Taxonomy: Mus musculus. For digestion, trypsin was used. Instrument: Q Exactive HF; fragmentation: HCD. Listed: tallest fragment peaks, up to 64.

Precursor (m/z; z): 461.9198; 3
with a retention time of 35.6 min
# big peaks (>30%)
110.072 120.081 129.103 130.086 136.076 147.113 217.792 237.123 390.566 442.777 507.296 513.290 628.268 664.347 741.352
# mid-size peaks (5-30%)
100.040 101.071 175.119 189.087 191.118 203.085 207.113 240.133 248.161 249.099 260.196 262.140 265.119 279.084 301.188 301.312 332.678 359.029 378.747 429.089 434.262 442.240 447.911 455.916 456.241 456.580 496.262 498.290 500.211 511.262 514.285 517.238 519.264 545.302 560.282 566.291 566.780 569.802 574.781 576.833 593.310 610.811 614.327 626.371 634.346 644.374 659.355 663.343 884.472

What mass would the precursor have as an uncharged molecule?
1382.738 Da, i.e. (m/z − 1.00728) × 3.

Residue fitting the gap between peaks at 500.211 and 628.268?
Observed difference: 128.057. Matching residue: glutamine (Q). Residue mass: 128.059.

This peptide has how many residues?
A total of 11 residues.

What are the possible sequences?
[Acetyl]-GDREQLLQRAR
Conf.: 99%

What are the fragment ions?
y1+: 175.119
y6++: 378.747
y7++: 442.777
y8++: 507.296
y9+++: 390.566
b1+: 100.040
b4+: 500.211
b5+: 628.268
b6+: 741.352
b9++: 569.802
y4-NH3+: 513.290
y5-NH3+: 626.371
y7-NH3++: 434.262
y8-H2O++: 498.290
y9-NH3++: 576.833
y10-NH3++: 634.346
precursor-H2O+++: 455.916
precursor-NH3+++: 456.241
imm Q: 101.071